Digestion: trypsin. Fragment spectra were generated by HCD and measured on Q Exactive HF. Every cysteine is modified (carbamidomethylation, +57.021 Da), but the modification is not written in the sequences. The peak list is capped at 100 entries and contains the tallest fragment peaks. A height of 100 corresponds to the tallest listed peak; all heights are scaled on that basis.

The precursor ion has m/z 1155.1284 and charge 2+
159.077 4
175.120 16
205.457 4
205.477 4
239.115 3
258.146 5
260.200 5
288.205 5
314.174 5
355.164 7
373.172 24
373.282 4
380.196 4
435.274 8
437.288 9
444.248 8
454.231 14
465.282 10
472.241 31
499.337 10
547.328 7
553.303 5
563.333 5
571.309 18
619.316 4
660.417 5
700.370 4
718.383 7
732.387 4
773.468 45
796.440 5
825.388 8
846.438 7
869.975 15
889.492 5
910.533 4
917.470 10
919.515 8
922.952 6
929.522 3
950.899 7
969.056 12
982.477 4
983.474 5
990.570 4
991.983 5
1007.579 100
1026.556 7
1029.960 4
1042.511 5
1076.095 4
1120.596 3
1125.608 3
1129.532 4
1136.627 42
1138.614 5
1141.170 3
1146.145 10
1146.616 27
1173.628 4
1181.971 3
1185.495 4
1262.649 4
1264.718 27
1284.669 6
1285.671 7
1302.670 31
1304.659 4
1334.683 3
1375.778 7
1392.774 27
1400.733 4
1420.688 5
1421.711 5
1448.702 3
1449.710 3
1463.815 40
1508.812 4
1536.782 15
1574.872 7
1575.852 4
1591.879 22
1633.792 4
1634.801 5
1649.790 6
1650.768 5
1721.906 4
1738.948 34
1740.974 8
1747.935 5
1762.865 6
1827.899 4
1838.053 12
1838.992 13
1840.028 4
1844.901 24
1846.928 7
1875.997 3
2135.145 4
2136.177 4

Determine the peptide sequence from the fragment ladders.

Precursor m/z = 1155.1284, charge = 2+, neutral mass = 2308.242 Da.

y ions, from the C-terminus, starting at water plus a proton (19.018):
y1 175.120: +156.102 = R
y2 288.205: +113.085 = L/I
y3 435.274: +147.069 = F
y4 563.333: +128.059 = Q
y6 773.468: +210.135 = a gap that may be L/I + P (this step gives no order)
y7 910.533: +137.065 = H
y8 1007.579: +97.046 = P
y9 1136.627: +129.048 = E
y10 1264.718: +128.091 = K
y11 1392.774: +128.056 = Q
y12 1463.815: +71.041 = A
y13 1591.879: +128.064 = Q
y14 1738.948: +147.069 = F
Last y -> MH+ (whole peptide): 570.30 = unidentified residues

b ladder, read from the N-terminal end, beginning with a proton (1.007):
b2 159.077: +158.070 = a gap that may be A + S, or G + T (this step gives no order)
b3 258.146: +99.069 = V
b4 373.172: +115.026 = D
b5 472.241: +99.069 = V
b6 571.309: +99.068 = V
b7 718.383: +147.074 = F
b8 846.438: +128.055 = Q
b9 917.470: +71.032 = A
b11 1173.628: +256.158 = a gap that may be K + Q (this step gives no order)
b12 1302.670: +129.042 = E
b14 1536.782: +234.112 = a gap that may be A + Y, or F + S, or H + P (this step gives no order)
b? 2135.145: +598.363 = unidentified residues
The whole peptide (MH+ - H2O) lies 156.09 above the last b ion, matching R

Sequence with mass gaps: <gap 158.070>VDVVFQAQKEPH<gap 210.135>QFLR. L is written for L/I.

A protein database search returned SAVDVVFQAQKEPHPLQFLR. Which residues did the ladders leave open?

SA accounts for the 158.070 gap (calc. 158.069).
PL accounts for the 210.135 gap (calc. 210.137).
Peptide mass: 2308.233 Da (calculated).

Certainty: 99%
Peak labels:
175.120,y1 +R
288.205,y2 +L
435.274,y3 +F
563.333,y4 +Q
773.468,y6 +PL
910.533,y7 +H
1007.579,y8 +P
1136.627,y9 +E
1264.718,y10 +K
1392.774,y11 +Q
1463.815,y12 +A
1591.879,y13 +Q
796.440,y13(2+)
1738.948,y14 +F
869.975,y14(2+)
919.515,y15(2+) +V
969.056,y16(2+) +V
1026.556,y17(2+) +D
1076.095,y18(2+) +V
159.077,b2 +SA
258.146,b3 +V
373.172,b4 +D
472.241,b5 +V
571.309,b6 +V
718.383,b7 +F
846.438,b8 +Q
917.470,b9 +A
1173.628,b11 +QK
1302.670,b12 +E
700.370,b13(2+) +P
1536.782,b14 +H
2135.145,b19
1721.906,y14-NH3
355.164,b4-H2O
454.231,b5-H2O
553.303,b6-H2O
1284.669,b12-H2O
444.248,a5
1146.616,p-NH3(2+)
314.174,int VDV
1285.671,b12-H2O 13C